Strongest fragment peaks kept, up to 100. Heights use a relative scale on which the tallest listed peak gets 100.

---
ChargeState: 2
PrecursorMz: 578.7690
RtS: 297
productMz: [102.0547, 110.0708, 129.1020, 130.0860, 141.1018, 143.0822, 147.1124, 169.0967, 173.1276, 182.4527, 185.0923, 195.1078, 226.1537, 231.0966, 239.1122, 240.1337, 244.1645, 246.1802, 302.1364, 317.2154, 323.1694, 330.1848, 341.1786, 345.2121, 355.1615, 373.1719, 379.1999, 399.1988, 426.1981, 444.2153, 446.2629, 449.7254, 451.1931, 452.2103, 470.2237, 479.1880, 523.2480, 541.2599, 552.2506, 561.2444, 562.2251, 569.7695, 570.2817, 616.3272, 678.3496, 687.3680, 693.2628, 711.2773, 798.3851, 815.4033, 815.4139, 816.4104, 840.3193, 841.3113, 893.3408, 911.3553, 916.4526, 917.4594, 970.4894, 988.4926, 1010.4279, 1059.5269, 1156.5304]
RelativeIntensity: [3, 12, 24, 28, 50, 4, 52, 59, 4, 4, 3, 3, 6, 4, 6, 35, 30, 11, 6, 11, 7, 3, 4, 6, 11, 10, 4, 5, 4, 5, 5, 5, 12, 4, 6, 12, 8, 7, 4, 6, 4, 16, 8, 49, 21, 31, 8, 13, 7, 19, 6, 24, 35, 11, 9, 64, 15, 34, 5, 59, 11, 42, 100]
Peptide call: [Gln->pyro-Glu]-QETHTMEAVK
Probability correct: 0.99
Other contenders: n/a
PTMs: cyclisation to pyroglutamate on the N-terminus | Elemental formula: C48H77N13O18S | Share of listed intensity explained: 47% | Bonds covered: 8 of 9 | Measured neutral mass: 1155.523 Da | Residues the ladder does not order: T5-M6
Ions assigned: 102.0547: Imm-E | 110.0708: Imm-H | 129.1020: y1-H2O | 130.0860: y1-NH3 | 147.1124: y1 | 246.1802: y2 | 317.2154: y3 | 399.1988: y7-H2O++ | 446.2629: y4 | 449.7254: y8-H2O++ | 451.1931: a4 | 479.1880: b4 | 523.2480: y9++ | 562.2251: b5-H2O | 569.7695: precursor-H2O++ | 678.3496: y6 | 693.2628: b6-H2O | 711.2773: b6 | 798.3851: y7-NH3 | 815.4033: y7 | 840.3193: b7 | 893.3408: b8-H2O | 911.3553: b8 | 916.4526: y8 | 1010.4279: b9 | 1156.5304: precursor

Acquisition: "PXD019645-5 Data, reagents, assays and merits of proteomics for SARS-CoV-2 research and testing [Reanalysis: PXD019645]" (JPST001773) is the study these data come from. The protease here was trypsin. Data were collected on Orbitrap Fusion Lumos.